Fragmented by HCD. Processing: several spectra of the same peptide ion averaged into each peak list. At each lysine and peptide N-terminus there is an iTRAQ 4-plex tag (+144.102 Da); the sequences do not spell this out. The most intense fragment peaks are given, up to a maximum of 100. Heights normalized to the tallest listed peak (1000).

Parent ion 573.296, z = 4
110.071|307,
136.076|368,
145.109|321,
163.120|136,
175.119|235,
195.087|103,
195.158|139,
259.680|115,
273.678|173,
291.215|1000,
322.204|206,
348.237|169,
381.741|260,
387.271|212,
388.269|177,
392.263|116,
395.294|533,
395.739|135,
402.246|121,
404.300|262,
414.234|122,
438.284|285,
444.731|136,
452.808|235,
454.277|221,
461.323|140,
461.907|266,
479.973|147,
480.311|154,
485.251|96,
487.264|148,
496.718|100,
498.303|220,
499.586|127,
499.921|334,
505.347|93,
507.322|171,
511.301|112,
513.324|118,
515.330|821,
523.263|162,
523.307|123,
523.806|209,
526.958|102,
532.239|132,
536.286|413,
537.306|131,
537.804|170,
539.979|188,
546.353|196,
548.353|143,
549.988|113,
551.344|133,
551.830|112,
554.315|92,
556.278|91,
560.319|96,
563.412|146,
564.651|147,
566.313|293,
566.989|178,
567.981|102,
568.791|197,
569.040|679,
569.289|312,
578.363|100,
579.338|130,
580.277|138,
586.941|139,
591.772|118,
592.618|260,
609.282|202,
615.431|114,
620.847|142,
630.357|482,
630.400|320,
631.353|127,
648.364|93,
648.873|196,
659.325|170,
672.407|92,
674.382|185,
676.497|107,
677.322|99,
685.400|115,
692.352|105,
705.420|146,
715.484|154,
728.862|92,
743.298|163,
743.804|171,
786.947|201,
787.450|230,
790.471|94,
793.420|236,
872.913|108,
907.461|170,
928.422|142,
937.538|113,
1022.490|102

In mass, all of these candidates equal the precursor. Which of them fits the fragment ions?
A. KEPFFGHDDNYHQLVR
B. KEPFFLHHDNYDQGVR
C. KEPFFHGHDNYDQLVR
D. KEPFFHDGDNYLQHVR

The answer is KEPFFHGHDNYDQLVR, option C.

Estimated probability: 99%
Peak annotations:
mz,ion
110.071,immonium H
136.076,immonium Y
145.109,tag ion
175.119,y1
273.678,b2 2+
322.204,b3 2+
387.271,y3
395.739,b4 2+
461.907,b9 3+
498.303,y4-NH3
499.921,b10 3+
515.330,y4
537.804,b6 2+
546.353,b2
566.313,b7 2+
568.791,precursor-H2O 4+
569.040,precursor-NH3 4+
569.289,precursor-NH3 4+ isotope
580.277,y9 2+
592.618,b12 3+
630.357,y5
631.353,y5 isotope
677.322,y11 2+
692.352,b9 2+
790.471,b4
793.420,y6
872.913,y14 2+
907.461,y7
928.422,y15-H2O 2+
937.538,b5
1022.490,y8